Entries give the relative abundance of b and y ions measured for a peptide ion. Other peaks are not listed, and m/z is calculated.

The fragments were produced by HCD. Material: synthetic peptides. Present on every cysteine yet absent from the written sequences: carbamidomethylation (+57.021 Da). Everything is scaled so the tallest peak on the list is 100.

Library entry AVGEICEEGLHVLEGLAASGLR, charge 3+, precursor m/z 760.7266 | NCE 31
171.113 = 45.7 [b2]
175.119 = 5.6 [y1]
228.134 = 15.1 [b3]
345.224 = 3.9 [y3]
357.177 = 28.7 [b4]
432.257 = 6.8 [y4]
470.261 = 5.4 [b5]
503.294 = 12.6 [y5]
574.331 = 16.5 [y6]
598.274 = 3.6 [b11²⁺]
630.292 = 1.6 [b6]
647.808 = 3.7 [b12²⁺]
687.415 = 3.4 [y7]
696.902 = 8.6 [y14²⁺]
744.436 = 21.7 [y8]
768.872 = 1.4 [b14²⁺]
797.383 = 2.6 [b15²⁺]
825.944 = 17.2 [y16²⁺]
873.479 = 19.0 [y9]
888.377 = 2.1 [b8]
905.959 = 70.8 [y17²⁺]
962.501 = 43.2 [y18²⁺]
986.563 = 25.2 [y10]
1027.023 = 9.7 [y19²⁺]
1055.533 = 100.0 [y20²⁺]
1085.631 = 11.1 [y11]
1105.068 = 2.1 [y21²⁺]
1392.796 = 2.8 [y14]

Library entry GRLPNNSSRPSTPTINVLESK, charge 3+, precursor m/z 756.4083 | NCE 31
147.113 = 25.1 [y1]
214.130 = 6.8 [b2]
234.145 = 73.5 [y2]
327.214 = 6.5 [b3]
363.187 = 15.5 [y3]
476.271 = 12.9 [y4]
491.762 = 18.4 [b9²⁺]
634.329 = 13.5 [b12²⁺]
689.383 = 4.7 [y6]
733.379 = 38.0 [b14²⁺]
739.385 = 3.4 [b7]
789.921 = 29.4 [b15²⁺]
826.417 = 4.1 [b8]
846.942 = 100.0 [b16²⁺]
896.477 = 76.5 [b17²⁺]
953.019 = 47.5 [b18²⁺]
971.005 = 9.4 [y18²⁺]
1000.567 = 9.2 [y9]
1017.540 = 96.2 [b19²⁺]
1027.547 = 4.4 [y19²⁺]
1061.056 = 15.1 [b20²⁺]
1285.700 = 6.7 [y12]

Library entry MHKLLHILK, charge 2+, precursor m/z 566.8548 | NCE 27
147.113 = 22.4 [y1]
260.197 = 23.6 [y2]
269.107 = 100.0 [b2]
373.281 = 7.3 [y3]
380.718 = 3.3 [b6²⁺]
397.202 = 8.6 [b3]
432.805 = 2.4 [y7²⁺]
437.260 = 16.7 [b7²⁺]
493.802 = 31.5 [b8²⁺]
501.335 = 51.4 [y8²⁺]
510.286 = 7.1 [b4]
623.424 = 10.1 [y5]
736.508 = 36.1 [y6]
760.429 = 8.6 [b6]
864.603 = 81.7 [y7]
873.513 = 21.4 [b7]
986.597 = 11.3 [b8]
1001.662 = 6.1 [y8]

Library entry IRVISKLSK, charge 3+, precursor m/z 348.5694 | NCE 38
147.113 = 31.9 [y1]
234.145 = 67.2 [y2]
270.192 = 100.0 [b2]
347.229 = 21.4 [y3]
369.261 = 37.5 [b3]
405.782 = 1.9 [b7²⁺]
475.324 = 3.5 [y4]
482.345 = 9.8 [b4]
562.356 = 5.0 [y5]
569.377 = 10.0 [b5]
697.472 = 13.5 [b6]